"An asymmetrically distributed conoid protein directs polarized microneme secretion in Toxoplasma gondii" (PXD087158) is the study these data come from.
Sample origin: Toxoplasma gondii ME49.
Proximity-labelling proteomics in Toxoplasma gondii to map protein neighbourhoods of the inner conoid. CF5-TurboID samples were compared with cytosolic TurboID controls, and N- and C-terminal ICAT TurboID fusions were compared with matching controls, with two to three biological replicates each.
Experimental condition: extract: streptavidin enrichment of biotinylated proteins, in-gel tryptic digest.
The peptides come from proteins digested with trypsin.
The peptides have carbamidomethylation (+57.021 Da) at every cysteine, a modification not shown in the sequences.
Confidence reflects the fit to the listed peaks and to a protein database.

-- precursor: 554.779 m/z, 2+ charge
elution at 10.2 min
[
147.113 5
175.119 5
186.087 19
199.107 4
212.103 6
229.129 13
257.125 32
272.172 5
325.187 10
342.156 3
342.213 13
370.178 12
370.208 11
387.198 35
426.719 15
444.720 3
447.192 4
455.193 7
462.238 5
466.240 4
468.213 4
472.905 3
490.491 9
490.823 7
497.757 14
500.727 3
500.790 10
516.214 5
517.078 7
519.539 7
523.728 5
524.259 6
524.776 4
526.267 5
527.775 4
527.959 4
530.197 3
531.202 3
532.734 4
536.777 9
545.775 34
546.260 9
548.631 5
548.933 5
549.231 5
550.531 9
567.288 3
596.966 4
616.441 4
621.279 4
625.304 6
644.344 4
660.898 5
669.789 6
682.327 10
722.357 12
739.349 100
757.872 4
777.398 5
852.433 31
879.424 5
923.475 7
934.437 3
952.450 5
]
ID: GGAALGGTHPDR (very strong)
Mods: none
Formula: C45H73N17O16
Monoisotopic mass: 1107.5421 Da
Intensity explained: 66%
Backbone bonds with an ion: 10 of 11
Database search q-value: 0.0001
From protein: C3H1-type domain-containing protein (TGME49_212220, A0A125YVV8)
Species: Toxoplasma gondii
Order not fixed by the main ion series: P10-D11
Fragment ions: y1 175.119 | b3 186.087 | a4 229.129 | b4 257.125 | a5 342.213 | y7 2+ 370.178 | b5 370.208 | y3 387.198 | y8 2+ 426.719 | y9 2+ 462.238 | b7-H2O 466.240 | y10 2+ 497.757 | y4 524.259 | y11 2+ 526.267 | precursor-H2O 2+ 545.775 | precursor-NH3 2+ 546.260 | b8-H2O 567.288 | y5 625.304 | y6 682.327 | b9 722.357 | y7 739.349 | y8 852.433 | y9 923.475 | b11 934.437